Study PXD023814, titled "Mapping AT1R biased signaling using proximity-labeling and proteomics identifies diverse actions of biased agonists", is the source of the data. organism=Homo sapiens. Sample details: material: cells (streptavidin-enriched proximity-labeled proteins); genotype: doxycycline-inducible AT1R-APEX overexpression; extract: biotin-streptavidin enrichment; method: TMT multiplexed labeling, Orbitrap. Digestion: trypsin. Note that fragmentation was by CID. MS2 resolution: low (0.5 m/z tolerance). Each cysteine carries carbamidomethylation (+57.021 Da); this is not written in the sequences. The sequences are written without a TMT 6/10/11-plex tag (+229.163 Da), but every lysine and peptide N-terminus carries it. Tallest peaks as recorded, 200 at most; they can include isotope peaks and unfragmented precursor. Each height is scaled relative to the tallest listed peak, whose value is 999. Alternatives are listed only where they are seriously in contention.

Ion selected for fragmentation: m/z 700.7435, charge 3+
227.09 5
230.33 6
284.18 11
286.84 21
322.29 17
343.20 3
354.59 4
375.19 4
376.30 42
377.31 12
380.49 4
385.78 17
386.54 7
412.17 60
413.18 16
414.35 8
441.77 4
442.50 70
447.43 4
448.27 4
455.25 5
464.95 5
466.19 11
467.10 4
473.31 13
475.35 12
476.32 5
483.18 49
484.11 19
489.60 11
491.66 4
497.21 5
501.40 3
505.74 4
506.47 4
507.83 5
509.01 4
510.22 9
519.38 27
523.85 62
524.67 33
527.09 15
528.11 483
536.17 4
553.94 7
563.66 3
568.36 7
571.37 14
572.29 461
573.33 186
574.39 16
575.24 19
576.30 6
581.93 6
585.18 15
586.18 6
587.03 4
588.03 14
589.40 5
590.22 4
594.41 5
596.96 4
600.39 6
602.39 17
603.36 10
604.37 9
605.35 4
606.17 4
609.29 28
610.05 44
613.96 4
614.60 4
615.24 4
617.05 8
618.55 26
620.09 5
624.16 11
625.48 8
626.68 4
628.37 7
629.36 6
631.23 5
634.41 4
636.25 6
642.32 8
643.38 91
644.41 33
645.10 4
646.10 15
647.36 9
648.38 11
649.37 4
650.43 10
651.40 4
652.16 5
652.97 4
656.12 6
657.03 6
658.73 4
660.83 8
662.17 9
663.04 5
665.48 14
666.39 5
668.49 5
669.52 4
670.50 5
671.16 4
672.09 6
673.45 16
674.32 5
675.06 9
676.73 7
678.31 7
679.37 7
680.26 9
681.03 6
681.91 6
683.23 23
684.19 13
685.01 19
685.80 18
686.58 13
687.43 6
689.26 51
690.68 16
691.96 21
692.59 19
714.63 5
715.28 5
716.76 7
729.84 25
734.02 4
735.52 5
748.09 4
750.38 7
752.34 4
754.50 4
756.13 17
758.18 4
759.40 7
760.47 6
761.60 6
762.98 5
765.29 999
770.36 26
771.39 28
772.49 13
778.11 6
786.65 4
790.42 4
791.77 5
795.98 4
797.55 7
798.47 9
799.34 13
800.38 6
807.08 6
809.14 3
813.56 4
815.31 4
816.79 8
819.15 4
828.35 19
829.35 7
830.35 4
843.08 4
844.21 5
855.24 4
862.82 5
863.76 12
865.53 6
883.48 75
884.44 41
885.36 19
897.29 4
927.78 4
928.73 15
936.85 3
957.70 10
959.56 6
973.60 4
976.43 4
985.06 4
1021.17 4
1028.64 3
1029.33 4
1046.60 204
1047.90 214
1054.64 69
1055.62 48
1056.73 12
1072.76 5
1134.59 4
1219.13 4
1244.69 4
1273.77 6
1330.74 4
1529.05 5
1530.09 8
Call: ELINALYPEGQAPVK
Assignment confidence: confident
Molecular formula: C91[13C]8H160N20[15N]2O27; Precursor mass error: +2.6 ppm; Explained intensity: 57%; Bonds covered: 7 of 14; Precursor neutral mass: 2099.209 Da; Order not shown by the fragments: E1-A5, P8-G10, P13-V14
Annotated peaks: 765.29 b12++ | 528.11 y8++ | 572.29 y3+ or b8++ | 1046.60 b7+ | 643.38 y4+ | 883.48 b6+ | 1054.64 y8+ | 523.85 b7++ | 1055.62 y8+ isotope | 376.30 y1+ | 884.44 b6+ isotope | 644.41 y4+ isotope | 771.39 y5+ | 609.29 y9++ | 770.36 b5+ | 286.84 y3++ | 772.49 y5+ isotope | 377.31 y1+ isotope